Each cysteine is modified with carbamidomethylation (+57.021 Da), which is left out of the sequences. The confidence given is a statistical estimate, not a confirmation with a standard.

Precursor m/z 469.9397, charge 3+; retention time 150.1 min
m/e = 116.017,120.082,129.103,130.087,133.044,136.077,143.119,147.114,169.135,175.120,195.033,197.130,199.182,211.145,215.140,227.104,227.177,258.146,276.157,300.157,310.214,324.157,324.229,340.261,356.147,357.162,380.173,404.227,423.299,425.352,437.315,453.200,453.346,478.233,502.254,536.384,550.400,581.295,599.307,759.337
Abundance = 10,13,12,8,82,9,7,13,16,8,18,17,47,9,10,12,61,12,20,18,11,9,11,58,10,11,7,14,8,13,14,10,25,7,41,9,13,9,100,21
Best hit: ILLLPVCPPEEK [99%]
Molecular formula: C65H110N14O18S; Cleavages seen: 9 of 11; Organism: Homo sapiens; Neutral mass: 1406.797 Da; Order taken from the database: P9-E10
Ion assignments: 147.114 is y1, 276.157 is y2, 502.254 is y4, 599.307 is y5, 300.157 is y5^2, 759.337 is y6, 380.173 is y6^2, 478.233 is y8^2, 227.177 is b2, 340.261 is b3, 453.346 is b4, 550.400 is b5, 129.103 is y1-H2O, 130.087 is y1-NH3, 258.146 is y2-H2O, 581.295 is y5-H2O, 199.182 is a2, 425.352 is a4, 169.135 is internal PV-CO, 197.130 is internal PV, 211.145 is internal LP, 227.104 is internal PE, 310.214 is internal LPV, 324.157 is internal PPE, 324.229 is internal LLP, 356.147 is internal PEE, 357.162 is internal PVC, 423.299 is internal LLPV, 437.315 is internal LLLP, 453.200 is internal PPEE, 133.044 is imm. C(cam)

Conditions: The biological material was derived from Homo sapiens. Experimental condition: method: Q Exactive, LC-MS/MS. Fragmentation = HCD.